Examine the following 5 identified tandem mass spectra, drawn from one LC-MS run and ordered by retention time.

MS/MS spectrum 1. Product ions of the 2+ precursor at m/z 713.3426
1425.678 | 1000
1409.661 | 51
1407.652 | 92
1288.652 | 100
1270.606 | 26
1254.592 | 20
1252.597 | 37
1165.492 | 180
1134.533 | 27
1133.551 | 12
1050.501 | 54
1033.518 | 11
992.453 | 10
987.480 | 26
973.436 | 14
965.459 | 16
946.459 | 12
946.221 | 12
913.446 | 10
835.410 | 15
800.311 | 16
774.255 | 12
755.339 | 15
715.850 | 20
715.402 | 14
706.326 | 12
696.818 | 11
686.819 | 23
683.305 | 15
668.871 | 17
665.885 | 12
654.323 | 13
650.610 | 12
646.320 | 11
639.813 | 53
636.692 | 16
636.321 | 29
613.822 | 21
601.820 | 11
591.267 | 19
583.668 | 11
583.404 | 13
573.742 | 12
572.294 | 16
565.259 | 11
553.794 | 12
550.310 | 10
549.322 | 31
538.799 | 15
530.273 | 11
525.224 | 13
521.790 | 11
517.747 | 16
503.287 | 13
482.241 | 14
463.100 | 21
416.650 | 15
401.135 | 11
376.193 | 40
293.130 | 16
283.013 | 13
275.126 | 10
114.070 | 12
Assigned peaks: y2 at 293.13; b3 at 376.19; y8 2+ at 482.24; y4 at 549.32; b5 at 591.27; y11 2+ at 639.81; y7 at 835.41; y8-NH3 at 946.46; y9 at 1050.50; b10 at 1133.55; b11-H2O at 1252.60; b11 at 1270.61; parent at 1425.68
Top candidate: FLDSQNGDKKHH [90%]
Theoretical neutral mass: 1424.6797 Da
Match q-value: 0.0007
Neutral mass: 1424.671 Da

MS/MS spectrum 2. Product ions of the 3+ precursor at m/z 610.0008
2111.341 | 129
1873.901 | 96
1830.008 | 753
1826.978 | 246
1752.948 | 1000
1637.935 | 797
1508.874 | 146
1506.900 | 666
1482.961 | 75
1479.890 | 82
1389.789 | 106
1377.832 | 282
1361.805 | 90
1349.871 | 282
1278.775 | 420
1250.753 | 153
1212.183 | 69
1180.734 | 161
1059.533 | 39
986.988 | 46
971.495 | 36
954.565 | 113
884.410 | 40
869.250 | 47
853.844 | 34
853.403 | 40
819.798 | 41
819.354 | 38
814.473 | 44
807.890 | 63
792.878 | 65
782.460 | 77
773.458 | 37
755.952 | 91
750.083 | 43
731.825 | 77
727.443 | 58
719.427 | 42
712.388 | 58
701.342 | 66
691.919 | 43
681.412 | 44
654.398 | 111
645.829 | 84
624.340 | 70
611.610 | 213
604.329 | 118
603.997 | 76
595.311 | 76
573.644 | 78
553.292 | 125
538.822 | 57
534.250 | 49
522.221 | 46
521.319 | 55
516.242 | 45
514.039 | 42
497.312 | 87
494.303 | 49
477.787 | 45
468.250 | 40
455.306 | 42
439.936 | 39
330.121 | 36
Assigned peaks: b4-NH3 at 468.25; b8 2+ at 477.79; parent-H2O 3+ at 604.00; parent-NH3 3+ at 604.33; y14 2+ at 814.47; b8 at 954.57; b11 at 1278.78; b12 at 1377.83; b13 at 1506.90; b14 at 1637.94; b15 at 1752.95
Top candidate: AEKRIKVEKPVVEMDG [90%]
Theoretical neutral mass: 1826.9924 Da
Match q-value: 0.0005
Neutral mass: 1826.981 Da

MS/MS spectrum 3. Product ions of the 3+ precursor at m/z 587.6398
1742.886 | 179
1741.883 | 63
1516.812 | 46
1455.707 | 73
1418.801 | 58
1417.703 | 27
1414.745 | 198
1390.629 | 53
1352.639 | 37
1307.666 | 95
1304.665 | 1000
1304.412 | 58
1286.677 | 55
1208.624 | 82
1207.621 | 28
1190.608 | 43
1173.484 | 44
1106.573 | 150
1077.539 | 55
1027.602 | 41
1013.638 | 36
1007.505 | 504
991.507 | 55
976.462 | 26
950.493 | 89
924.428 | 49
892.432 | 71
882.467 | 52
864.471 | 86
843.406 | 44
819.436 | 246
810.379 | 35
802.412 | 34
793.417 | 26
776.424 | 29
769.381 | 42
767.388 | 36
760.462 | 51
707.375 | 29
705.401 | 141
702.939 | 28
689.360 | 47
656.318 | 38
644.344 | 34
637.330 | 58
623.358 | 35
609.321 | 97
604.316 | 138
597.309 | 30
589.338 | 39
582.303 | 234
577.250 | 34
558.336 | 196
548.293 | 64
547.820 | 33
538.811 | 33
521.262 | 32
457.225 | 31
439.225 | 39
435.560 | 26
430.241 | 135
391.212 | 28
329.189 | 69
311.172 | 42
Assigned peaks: b3-H2O at 311.17; y3 at 329.19; y4 at 430.24; b4-H2O at 439.23; y5 at 558.34; y11 2+ at 604.32; b6-H2O at 637.33; y6 at 705.40; y14 2+ at 767.39; b8-H2O at 793.42; y7-NH3 at 802.41; y7 at 819.44; y8 at 950.49; y9 at 1007.51; y10 at 1106.57; y11-NH3 at 1190.61; y11 at 1207.62; y12-H2O at 1286.68; y12 at 1304.67; y13-H2O at 1414.75
Top candidate: QVTQPTVGMNFKTPRG [99%]
Theoretical neutral mass: 1759.9039 Da
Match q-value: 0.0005
Neutral mass: 1759.898 Da

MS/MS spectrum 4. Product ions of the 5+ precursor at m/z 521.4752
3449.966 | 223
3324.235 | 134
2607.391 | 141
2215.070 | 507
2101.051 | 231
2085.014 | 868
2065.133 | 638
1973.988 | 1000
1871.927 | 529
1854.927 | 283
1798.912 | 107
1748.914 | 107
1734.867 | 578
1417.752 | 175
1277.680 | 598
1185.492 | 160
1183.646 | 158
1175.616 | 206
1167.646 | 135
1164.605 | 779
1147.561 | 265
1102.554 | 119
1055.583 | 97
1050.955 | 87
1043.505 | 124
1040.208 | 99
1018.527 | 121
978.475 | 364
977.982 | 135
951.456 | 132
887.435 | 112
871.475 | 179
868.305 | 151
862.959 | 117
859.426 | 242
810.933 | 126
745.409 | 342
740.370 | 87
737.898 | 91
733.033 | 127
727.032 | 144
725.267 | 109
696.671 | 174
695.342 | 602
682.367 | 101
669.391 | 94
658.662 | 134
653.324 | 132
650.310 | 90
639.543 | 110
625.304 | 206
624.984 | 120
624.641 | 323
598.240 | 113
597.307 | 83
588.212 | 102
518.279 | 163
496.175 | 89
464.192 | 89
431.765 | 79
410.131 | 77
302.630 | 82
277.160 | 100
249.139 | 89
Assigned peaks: b2 at 277.16; HNED internal at 496.18; y8 2+ at 518.28; y15 3+ at 624.64; y12-NH3 2+ at 737.90; y13 2+ at 810.93; y14-NH3 2+ at 859.43; y16-H2O 2+ at 977.98; y16-NH3 2+ at 978.48; y8-NH3 at 1018.53; y9-NH3 at 1147.56; y9 at 1164.61; y10 at 1277.68; y14 at 1734.87; y15-NH3 at 1854.93; y15 at 1871.93; y17 at 2101.05
Top candidate: IYLIQTHNEDVLEYKRRNGLE [90%]
Theoretical neutral mass: 2602.3503 Da
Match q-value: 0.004
Neutral mass: 2602.340 Da

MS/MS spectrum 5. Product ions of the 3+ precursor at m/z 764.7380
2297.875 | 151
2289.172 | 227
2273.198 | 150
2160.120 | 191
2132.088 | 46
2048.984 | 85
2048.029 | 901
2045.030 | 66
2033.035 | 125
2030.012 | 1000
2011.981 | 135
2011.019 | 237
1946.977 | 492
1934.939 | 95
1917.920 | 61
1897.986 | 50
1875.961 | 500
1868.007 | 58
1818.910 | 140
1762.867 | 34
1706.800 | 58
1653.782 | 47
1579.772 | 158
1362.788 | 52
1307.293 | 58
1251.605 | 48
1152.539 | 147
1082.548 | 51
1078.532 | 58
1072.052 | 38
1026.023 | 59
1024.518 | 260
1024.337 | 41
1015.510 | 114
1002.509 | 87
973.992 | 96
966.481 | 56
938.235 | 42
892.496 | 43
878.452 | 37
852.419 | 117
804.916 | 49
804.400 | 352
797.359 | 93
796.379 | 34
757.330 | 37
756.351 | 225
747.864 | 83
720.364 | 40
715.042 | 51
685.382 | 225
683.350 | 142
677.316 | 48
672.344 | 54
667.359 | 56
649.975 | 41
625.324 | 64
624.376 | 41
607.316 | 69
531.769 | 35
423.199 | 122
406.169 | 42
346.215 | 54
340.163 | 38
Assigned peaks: y7 at 685.38; b13 2+ at 747.86; b6 at 756.35; b14 2+ at 804.40; b18 2+ at 973.99; b19-H2O 2+ at 1015.51; b19 2+ at 1024.52; b20-H2O 2+ at 1072.05; b10 at 1152.54; b11 at 1251.61; b16 at 1818.91; b17 at 1875.96; y18-H2O at 1897.99; b18 at 1946.98; b19-H2O at 2030.01; y19-H2O at 2045.03; b19 at 2048.03
Top candidate: TKFYTDPVEAVKDIPNGATLL [90%]
Theoretical neutral mass: 2291.2049 Da
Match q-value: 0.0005
Neutral mass: 2291.192 Da

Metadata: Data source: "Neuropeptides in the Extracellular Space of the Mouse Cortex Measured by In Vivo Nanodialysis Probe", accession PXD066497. The sample analysed here came from Mus musculus. Neuropeptides in the extracellular space of mouse primary somatosensory cortex were sampled in vivo with a membrane-free silicon nanodialysis probe and analysed by LC-MS (DDA-PASEF discovery, PRM-PASEF targeted). Somatosensory cortex tissue extracts were analysed by DDA to build a spectral library and to compare peptides with local mRNA expression. Dialysate: collected in capillaries, C18 ZipTip cleanup. Tissue: three-step extraction (water, acidified acetone, 0.25% formic acid). nanoElute C18 column (75 µm x 150 mm), 0.1% formic acid/acetonitrile gradient, timsTOF Pro, DDA-PASEF or PRM-PASEF. Protease treatment was omitted before the peptides were measured. Mass spectrometer used: timsTOF Pro.